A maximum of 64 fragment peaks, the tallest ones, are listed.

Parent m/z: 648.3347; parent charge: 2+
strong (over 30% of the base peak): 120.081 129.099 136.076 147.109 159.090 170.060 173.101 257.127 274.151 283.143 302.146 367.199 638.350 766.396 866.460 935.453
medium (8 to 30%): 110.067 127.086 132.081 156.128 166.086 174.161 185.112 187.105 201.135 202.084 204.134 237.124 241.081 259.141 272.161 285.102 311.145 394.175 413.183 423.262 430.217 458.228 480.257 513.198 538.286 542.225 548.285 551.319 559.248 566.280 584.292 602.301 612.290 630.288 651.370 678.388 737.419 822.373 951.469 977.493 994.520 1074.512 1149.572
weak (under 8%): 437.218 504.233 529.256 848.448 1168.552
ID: [+26.0157]-QFQEVSALYGK 0.85
Modifications: an acetaldehyde adduct on the N-terminus
Calculated monoisotopic mass: 1294.6558 Da
Error: -0.7 ppm
Intensity explained: 30%
Bonds covered: 7 of 10
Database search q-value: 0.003
Matched peaks:
638.350 → y6
302.146 → b2
866.460 → y8
367.199 → y3
136.076 → imm Y
120.081 → imm F
204.134 → y2
737.419 → y7
977.493 → y9-NH3
127.086 → a1
994.520 → y9
413.183 → b3-NH3
187.105 → y2-NH3
551.319 → y5
559.248 → b4
542.225 → b4-NH3
272.161 → internal SAL
848.448 → y8-H2O

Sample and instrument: Digestion enzyme: trypsin.